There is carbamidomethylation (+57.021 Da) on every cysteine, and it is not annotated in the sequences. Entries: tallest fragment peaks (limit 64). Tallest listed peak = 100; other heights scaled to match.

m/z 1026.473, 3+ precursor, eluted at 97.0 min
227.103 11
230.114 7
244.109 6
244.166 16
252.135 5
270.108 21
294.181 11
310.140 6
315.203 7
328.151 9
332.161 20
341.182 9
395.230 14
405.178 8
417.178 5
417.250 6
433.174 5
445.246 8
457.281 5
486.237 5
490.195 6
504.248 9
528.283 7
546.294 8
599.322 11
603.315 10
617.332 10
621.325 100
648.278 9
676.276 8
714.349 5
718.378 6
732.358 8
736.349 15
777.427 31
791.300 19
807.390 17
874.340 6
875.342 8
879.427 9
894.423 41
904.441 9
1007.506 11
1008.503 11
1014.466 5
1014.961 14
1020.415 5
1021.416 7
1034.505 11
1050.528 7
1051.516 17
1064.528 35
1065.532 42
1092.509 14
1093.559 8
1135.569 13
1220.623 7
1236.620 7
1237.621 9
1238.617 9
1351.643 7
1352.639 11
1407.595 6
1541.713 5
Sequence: ATPAYLTGEFPGDYGWDTAGLSADPETFK
Est. probability: 99%
Modifications: none; Bond coverage: 17 of 28; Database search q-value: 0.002; Measured neutral mass: 3076.397 Da; Residues whose order the peaks leave open: A1-A4, G8-E9, P11-W16, P25-E26, F28-K29
Peaks accounted for: 227.103 (internal-PE); 230.114 (internal-TAG); 244.109 (internal-GW); 252.135 (b3-H2O); 270.108 (internal-PGD); 294.181 (y2); 310.140 (internal-PET-H2O); 328.151 (internal-PET); 332.161 (internal-PAY); 341.182 (b4); 395.230 (y3); 417.178 (internal-FPGD); 433.174 (internal-PGDY); 445.246 (internal-PAYL); 486.237 (b5-H2O); 490.195 (internal-PGDYG); 504.248 (b5); 546.294 (internal-PAYLT); 599.322 (b6-H2O); 603.315 (y5-H2O); 617.332 (b6); 621.325 (y5); 676.276 (internal-PGDYGW); 718.378 (b7); 736.349 (y6); 807.390 (y7); 894.423 (y8); 904.441 (b9); 1007.506 (y9); 1008.503 (y9 isotope); 1051.516 (b10); 1064.528 (y10); 1065.532 (y10 isotope); 1135.569 (y11); 1236.620 (y12); 1237.621 (y12 isotope); 1238.617 (y12 2nd isotope); 1351.643 (y13); 1352.639 (y13 isotope)

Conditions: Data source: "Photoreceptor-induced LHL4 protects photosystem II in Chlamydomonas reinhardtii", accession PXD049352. Organism: Chlamydomonas reinhardtii. Protease for the digest: trypsin. Acquisition instrument: Orbitrap Exploris 480.